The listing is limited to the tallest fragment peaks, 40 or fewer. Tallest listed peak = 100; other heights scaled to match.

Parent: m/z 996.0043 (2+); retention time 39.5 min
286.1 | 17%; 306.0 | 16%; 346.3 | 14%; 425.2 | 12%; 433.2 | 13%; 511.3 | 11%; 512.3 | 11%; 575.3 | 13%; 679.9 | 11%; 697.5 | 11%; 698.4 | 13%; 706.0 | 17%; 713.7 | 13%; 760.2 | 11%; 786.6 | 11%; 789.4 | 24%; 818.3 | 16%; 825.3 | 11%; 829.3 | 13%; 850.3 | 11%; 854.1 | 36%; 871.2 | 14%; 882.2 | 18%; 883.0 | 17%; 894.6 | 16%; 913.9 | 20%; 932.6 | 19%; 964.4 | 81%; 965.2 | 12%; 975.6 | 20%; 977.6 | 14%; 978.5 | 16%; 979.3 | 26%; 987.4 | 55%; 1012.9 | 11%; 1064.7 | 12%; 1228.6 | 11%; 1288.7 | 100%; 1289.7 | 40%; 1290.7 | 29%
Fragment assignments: 979.3 (y9); 1288.7 (y12); 882.2 (y17^2+); 286.1 (b3); 433.2 (b4); 575.3 (b6); 1228.6 (b12); 786.6 (b15^2+); 987.4 (precursor-18^2+); 1289.7 (y12 13C)
Suggested sequence: DLGM[Oxidation]AAKPLVSEEVDSSVK
Probability: 0.99
Competing matches: none
Modifications: oxidation on M4 | Precursor mass error: +0.6 ppm | Explained intensity: 36% | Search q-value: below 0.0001 | Order taken from the database: D1-L2, P8-V10, S11-E12, E13-D15, S16-K19

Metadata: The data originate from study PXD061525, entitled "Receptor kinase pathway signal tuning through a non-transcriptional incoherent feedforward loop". Organism of origin: Arabidopsis thaliana. The sample: treatment: CLE45 peptide; material: roots; dose: 20 nM; time: 3 h treatment; extract: anti-GFP immunoprecipitate, gel lane 15-250 kDa. The peptides come from proteins digested with trypsin. Source instrument: Orbitrap Fusion. Fragments were measured at unit resolution, so match them within 0.5 m/z.